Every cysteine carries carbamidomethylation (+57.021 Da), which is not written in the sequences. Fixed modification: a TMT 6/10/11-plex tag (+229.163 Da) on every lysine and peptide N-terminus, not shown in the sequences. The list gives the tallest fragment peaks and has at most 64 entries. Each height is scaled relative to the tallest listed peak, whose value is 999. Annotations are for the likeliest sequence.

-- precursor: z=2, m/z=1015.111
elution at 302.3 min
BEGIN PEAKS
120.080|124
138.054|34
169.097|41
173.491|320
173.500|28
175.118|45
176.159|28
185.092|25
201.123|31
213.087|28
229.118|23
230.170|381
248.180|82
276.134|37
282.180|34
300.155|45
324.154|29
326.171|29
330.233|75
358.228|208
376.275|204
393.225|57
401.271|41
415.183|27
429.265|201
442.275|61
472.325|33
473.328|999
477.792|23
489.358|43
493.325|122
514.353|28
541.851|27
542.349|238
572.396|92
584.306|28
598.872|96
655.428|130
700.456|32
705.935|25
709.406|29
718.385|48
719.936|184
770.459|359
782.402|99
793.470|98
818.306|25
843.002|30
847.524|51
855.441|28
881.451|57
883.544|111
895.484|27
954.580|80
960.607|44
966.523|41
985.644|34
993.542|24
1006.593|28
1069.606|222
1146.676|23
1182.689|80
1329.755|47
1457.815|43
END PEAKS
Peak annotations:
376.275: y1 +K
473.328: y2 +P
572.396: y3 +V
700.456: y4 +Q
847.524: y5 +F
960.607: y6 +L
1146.676: y8 +AD
358.228: b1 +Q
429.265: b2 +A
542.349: b3 +L
655.428: b4 +L
770.459: b5 +D
883.544: b6 +L
954.580: b7 +A
1069.606: b8 +D
1182.689: b9 +L
1329.755: b10 +F
1457.815: b11 +Q
330.233: a1
401.271: a2
514.353: a3
1006.593: precursor-NH3^2
201.123: int LD-CO
229.118: int LD
276.134: int FQ
300.155: int DLA
415.183: int DLAD
120.080: imm F
230.170: whole tag
Match: QALLDLADLFQVPK
Match probability: 99%
Modified residues: only the fixed ones
Share of listed intensity explained: 67%
Neutral mass: 2028.207 Da
Order not fixed by the main ion series: none

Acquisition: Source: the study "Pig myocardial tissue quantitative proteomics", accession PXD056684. Source species: Sus scrofa domesticus. The sample: strain: Large White; material: myocardial tissue. Proteins were proteolysed with trypsin. Acquired on Orbitrap Fusion with HCD.